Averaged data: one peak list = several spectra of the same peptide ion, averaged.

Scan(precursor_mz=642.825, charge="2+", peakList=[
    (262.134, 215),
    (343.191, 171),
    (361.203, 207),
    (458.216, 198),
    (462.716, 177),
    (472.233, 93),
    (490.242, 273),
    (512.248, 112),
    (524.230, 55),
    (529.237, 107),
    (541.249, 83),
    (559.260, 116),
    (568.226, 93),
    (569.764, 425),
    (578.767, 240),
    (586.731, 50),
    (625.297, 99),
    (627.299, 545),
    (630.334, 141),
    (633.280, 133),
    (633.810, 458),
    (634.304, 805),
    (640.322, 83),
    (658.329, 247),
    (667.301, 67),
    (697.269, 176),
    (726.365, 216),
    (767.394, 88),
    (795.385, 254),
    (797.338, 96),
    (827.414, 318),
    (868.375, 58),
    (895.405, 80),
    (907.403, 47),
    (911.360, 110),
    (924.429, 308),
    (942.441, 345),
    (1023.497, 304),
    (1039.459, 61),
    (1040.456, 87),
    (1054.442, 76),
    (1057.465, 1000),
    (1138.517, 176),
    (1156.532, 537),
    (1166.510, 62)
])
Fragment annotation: 262.134 (y2), 343.191 (b3), 361.203 (y3), 458.216 (b4), 462.716 (b8 2+), 472.233 (y4-H2O), 490.242 (y4), 512.248 (b9 2+), 529.237 (y9 2+), 541.249 (b5-H2O), 559.260 (b5), 569.764 (b10 2+), 578.767 (y10 2+), 627.299 (y5), 630.334 (a6), 633.810 (prec-H2O 2+), 634.304 (prec-NH3 2+), 640.322 (b6-H2O), 658.329 (b6), 726.365 (y6), 767.394 (a7), 795.385 (b7), 827.414 (y7), 907.403 (b8-NH3), 924.429 (b8), 942.441 (y8), 1023.497 (b9), 1039.459 (y9-H2O), 1057.465 (y9), 1138.517 (b10), 1156.532 (y10)
Best match: KVDDTVHEVDK (99%)
Modifications: none
Intensity explained: 87%
Order not fixed by the main ion series: none

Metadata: The sample originates from Zea mays. Tandem mass spectra were obtained by CID.